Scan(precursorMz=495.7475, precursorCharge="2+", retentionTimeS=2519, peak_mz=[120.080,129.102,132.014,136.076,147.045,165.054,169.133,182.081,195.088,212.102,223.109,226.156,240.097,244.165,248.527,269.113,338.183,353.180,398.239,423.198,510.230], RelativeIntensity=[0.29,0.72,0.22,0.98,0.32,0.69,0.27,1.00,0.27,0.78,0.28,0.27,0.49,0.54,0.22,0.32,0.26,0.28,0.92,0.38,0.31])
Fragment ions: y1 at 182.081 | y2 at 269.113 | b3 at 338.183 | HGLD internal at 423.198 | imm. Y at 136.076
Possible identities: {"ISHGLDVSY": 0.65, "other": 0.35}
Precursor neutral mass: 989.480 Da

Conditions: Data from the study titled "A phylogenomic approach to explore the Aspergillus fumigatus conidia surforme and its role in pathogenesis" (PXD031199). Enzyme used for proteolysis: trypsin. Spectra were acquired on Q Exactive HF.